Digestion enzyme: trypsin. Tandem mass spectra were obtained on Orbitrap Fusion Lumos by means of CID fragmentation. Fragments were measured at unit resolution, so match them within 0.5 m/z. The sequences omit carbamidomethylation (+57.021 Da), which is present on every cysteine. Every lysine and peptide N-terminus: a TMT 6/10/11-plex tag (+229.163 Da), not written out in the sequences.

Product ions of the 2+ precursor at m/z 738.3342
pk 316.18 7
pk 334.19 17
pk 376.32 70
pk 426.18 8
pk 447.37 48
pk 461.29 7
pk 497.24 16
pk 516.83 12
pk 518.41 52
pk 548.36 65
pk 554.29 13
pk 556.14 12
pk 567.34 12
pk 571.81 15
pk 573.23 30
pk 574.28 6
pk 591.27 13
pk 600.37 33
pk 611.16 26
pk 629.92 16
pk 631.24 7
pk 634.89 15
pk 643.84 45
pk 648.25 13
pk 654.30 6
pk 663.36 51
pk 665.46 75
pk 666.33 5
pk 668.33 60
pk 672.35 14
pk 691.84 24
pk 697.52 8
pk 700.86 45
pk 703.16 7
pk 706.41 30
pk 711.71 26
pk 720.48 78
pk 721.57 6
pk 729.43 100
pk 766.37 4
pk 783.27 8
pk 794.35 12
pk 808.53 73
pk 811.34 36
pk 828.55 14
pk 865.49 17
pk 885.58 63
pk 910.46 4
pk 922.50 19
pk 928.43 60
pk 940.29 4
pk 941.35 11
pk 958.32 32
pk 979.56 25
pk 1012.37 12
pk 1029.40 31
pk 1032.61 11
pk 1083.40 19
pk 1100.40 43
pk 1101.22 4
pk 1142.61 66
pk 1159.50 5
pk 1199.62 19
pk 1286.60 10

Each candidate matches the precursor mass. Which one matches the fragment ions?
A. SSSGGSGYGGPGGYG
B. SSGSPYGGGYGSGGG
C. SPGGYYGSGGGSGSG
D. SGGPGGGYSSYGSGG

Option B. How many b and y ions match? 3 for A, 16 for B, 2 for C and 2 for D.

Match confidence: 99%
What each peak is:
y5-H2O 316.18
y5 334.19
a2 376.32
b3 461.29
y6 497.24
b4 548.36
y7 554.29
y8 611.16
y9 668.33
precursor-H2O^2 729.43
b6 808.53
b7 865.49
y11-H2O 910.46
b8 922.50
y11 928.43
b9 979.56
b10 1142.61
y14 1159.50
b11 1199.62
b12 1286.60